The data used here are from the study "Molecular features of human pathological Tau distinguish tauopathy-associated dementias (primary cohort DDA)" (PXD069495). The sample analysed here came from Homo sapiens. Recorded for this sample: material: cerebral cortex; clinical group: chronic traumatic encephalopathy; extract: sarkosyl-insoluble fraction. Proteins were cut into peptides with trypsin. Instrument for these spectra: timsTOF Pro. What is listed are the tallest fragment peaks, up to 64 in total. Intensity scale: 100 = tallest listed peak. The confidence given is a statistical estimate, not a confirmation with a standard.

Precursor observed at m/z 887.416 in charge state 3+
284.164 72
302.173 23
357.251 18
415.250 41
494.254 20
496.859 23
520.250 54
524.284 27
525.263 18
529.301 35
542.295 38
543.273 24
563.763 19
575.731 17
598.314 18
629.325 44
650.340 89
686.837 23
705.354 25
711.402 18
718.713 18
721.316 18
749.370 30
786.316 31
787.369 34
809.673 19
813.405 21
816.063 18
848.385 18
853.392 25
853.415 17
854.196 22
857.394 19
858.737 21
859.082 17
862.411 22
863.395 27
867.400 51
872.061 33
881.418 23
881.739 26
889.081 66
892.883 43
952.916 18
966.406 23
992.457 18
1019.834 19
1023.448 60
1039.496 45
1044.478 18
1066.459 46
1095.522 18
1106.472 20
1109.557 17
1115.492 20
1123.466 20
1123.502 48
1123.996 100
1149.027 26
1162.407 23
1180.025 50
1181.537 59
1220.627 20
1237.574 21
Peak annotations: y6 650.340, y7 +Y 813.405, y9 +PE 1039.496, y9(2+) 520.250, y10(2+) +S 563.763, y15(2+) 892.883, y16(2+) +F 966.406, y18(2+) +SL 1066.459, y19(2+) +N 1123.502, y20(2+) +I 1180.025, b3 +STL 302.173, b4 +I 415.250, b5 +N 529.301, b3-18 284.164, b6-18 598.314, b7-18 711.402, prec-18(3+) 881.418, prec-17(3+) 881.739, y19(2+) isotope 1123.996
Peptide matches:
- STLINSLFLTDLYSPEYPGPSHR + an iron(III) ion in place of three protons (+52.911 Da) (site open) 40%
- anything else 60%